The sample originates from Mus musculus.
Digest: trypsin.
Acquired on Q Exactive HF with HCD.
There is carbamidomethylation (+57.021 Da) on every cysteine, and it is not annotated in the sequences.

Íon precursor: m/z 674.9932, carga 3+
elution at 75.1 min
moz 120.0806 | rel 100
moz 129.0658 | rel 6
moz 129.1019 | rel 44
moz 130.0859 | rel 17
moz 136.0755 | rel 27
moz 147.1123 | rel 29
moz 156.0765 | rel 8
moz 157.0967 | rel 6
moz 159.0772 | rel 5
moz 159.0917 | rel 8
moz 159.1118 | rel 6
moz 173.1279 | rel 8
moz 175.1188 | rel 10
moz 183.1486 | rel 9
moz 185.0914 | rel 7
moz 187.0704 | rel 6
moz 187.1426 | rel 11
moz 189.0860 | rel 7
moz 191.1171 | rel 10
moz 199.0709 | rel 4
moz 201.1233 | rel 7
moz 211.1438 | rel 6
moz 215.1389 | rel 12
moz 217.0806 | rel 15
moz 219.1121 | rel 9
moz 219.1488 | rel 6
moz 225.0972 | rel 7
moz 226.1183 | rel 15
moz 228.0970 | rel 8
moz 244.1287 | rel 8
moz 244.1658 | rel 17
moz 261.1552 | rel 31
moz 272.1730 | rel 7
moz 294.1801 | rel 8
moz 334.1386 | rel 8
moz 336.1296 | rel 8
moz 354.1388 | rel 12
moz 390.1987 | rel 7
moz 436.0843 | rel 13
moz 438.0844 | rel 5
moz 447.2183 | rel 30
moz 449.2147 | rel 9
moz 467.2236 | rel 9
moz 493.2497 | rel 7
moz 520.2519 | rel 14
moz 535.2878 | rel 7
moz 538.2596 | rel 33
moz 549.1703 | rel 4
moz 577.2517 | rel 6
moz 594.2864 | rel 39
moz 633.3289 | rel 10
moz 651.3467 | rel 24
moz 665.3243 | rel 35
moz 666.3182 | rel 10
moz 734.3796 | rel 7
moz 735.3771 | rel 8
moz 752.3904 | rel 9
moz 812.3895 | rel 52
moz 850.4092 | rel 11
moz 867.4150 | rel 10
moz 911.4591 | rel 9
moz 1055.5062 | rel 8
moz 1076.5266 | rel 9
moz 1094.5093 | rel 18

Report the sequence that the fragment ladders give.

Precursor neutral mass is 2021.958 Da (m/z 674.9932, charge state 3+).

y series, reading in from the C-terminus, initial value water plus a proton (19.018):
y1 147.1123: +128.0945 = K
y2 261.1552: +114.0429 = N
y3 390.1987: +129.0435 = E
y4 447.2183: +57.0196 = G
y5 594.2864: +147.0681 = F
y6 665.3243: +71.0379 = A
y7 812.3895: +147.0652 = F
y8 911.4591: +99.0696 = V
y10 1055.5062: +144.0471 = a gap, perhaps G + S
Last y ion to MH+: 967.46 = a stretch of undetermined residues

With a proton (1.007) as the starting point, the b ladder from the N-terminus reads:
b(n) 354.1388: +353.1315 = a stretch of undetermined residues
b(n) 467.2236: +113.0848 = L/I
b(n) 538.2596: +71.0360 = A
b(n) 651.3467: +113.0871 = L/I
b(n) 752.3904: +101.0437 = T
b(n) 867.4150: +115.0246 = D

The complement of y 1055.5062 lies 101.05 from b 867.4150: T

Partial sequence: [353.1315]LALTDT[144.0471]VFAFGENK. L stands for leucine or isoleucine, which have the same mass.

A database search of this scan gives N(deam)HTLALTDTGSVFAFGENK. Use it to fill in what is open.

- N(deam)HT: calculated 353.134, observed 353.1315
- GS: calculated 144.053, observed 144.0471
The whole peptide comes to 2021.969 Da, against 2021.958 measured.

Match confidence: secure
Assigned peaks: {"imm(F)": 120.0806, "y1-H2O": 129.1019, "y1-NH3": 130.0859, "y1": 147.1123, "TG internal": 159.0772, "GE internal": 187.0704, "TL-CO internal": 187.1426, "TD-CO internal": 189.0860, "FA-CO internal": 191.1171, "TD-H2O internal": 199.0709, "TL internal": 215.1389, "TD internal": 217.0806, "FA internal": 219.1121, "a2": 225.0972, "y2-NH3": 244.1287, "y2": 261.1552, "FGE internal": 334.1386, "b3-H2O": 336.1296, "b3": 354.1388, "y3": 390.1987, "y4": 447.2183, "b4-H2O": 449.2147, "b4": 467.2236, "b5-H2O": 520.2519, "b5": 538.2596, "y5": 594.2864, "b6-H2O": 633.3289, "b6": 651.3467, "y6": 665.3243, "b7-H2O": 734.3796, "b7": 752.3904, "y7": 812.3895, "b8": 867.4150, "y8": 911.4591, "y10": 1055.5062, "b11-H2O": 1094.5093}